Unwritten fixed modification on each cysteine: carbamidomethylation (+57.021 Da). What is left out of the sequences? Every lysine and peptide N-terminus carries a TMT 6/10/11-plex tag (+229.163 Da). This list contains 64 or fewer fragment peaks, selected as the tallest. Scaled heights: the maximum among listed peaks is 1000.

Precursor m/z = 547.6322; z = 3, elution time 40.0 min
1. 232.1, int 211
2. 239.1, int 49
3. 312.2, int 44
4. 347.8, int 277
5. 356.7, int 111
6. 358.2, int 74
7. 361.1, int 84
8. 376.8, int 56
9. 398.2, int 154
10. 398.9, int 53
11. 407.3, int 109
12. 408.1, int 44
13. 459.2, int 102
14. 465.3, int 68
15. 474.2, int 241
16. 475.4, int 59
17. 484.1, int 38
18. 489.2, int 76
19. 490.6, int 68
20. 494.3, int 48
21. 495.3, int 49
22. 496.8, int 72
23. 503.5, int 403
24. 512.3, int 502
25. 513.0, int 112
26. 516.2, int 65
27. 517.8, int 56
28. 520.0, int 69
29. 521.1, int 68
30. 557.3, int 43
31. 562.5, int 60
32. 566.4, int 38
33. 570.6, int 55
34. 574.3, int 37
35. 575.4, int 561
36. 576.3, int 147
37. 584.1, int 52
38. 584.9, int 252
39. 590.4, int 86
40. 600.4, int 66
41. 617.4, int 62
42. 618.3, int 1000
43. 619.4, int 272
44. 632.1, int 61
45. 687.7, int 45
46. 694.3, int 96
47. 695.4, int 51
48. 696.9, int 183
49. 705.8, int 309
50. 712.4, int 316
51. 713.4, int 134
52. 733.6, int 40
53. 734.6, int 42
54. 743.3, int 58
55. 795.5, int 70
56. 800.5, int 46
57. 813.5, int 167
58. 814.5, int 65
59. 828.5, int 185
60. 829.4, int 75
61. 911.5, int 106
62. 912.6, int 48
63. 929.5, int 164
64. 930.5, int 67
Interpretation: TGTEPLTHTIEGR
Conf.: high, 99%
PTMs: only the fixed ones | Theoretical neutral mass: 1639.8732 Da | Precursor error: +0.9 ppm | Matched intensity: 69% | Bond coverage: 8 of 12 | Source protein: Uncharacterized protein (PECAL_4P25280, A0A8J2WZY5) | Protein's organism: Pelagomonas calceolata | Observed mass: 1639.875 Da
Annotated peaks: 618.3: b4, 575.4: y5, 512.3: y9++, 712.4: y6, 705.8: b11++, 347.8: y6-H2O++, 619.4: b4 M+1, 474.2: y4, 232.1: y2, 828.5: b6, 813.5: y7, 929.5: b7, 398.2: y7-H2O++, 576.3: y5 M+1, 713.4: y6 M+1, 356.7: y6++, 407.3: y7++, 911.5: b7-H2O, 694.3: y6-H2O, 590.4: a4, 361.1: y3, 489.2: b3, 829.4: b6 M+1, 465.3: b7++, 930.5: b7 M+1, 600.4: b4-H2O, 814.5: y7 M+1, 475.4: y4 M+1, 912.6: b7-H2O M+1, 557.3: y5-H2O

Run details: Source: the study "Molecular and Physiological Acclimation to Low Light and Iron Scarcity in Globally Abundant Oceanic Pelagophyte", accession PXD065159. Biological source: Pelagomonas calceolata. Proteolytic enzyme: trypsin. Instrument and fragmentation method: LTQ Orbitrap Velos, CID. Fragment tolerance: 0.5 m/z.